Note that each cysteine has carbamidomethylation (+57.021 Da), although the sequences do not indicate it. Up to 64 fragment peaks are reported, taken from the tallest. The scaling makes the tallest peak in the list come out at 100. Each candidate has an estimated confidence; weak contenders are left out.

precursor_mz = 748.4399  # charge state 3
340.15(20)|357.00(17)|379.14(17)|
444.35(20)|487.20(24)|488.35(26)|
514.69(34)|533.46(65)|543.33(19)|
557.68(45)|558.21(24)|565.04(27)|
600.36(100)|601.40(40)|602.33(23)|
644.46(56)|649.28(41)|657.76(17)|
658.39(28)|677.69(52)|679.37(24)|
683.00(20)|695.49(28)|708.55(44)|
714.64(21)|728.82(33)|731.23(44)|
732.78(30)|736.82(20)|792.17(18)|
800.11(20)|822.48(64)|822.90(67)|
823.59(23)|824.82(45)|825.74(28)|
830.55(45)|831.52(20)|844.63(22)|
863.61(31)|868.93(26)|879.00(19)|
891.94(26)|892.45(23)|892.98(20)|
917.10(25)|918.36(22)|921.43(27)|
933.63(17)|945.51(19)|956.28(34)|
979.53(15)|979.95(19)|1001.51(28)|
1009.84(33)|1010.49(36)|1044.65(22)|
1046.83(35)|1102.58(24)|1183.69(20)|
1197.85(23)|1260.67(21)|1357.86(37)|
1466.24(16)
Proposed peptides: {"IIM[+15.9949]LIPTGTSVGLTSVSLGVIR": "highly likely"}
PTMs: oxidation on M3; Molecular formula: C100H179N25O30S; Calculated monoisotopic mass: 2242.2970 Da; Mass error: +0.4 ppm; Backbone bonds with an ion: 7 of 21; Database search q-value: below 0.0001; From protein: Phosphate acetyltransferase (pta, P0A9M8); Location: 4-25; Neutral mass: 2242.298 Da
Fragment assignments:
ion	m/z
y4	444.35
b4	487.20
y5	557.68
b5 or b12^2	600.36
y6	644.46
b6-18	679.37
y15-18^2	714.64
y17^2	822.90
y8	830.55
y8 iso1	831.52
y18^2	879.00
y10	1044.65
y12-17	1183.69

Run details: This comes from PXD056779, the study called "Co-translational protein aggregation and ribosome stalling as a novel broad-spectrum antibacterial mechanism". The sample derives from Escherichia coli. Conditions of this sample: material: cells. Proteolytic enzyme: trypsin. Instrument for these spectra: LTQ Orbitrap Elite. Fragments were measured at unit resolution, so match them within 0.5 m/z.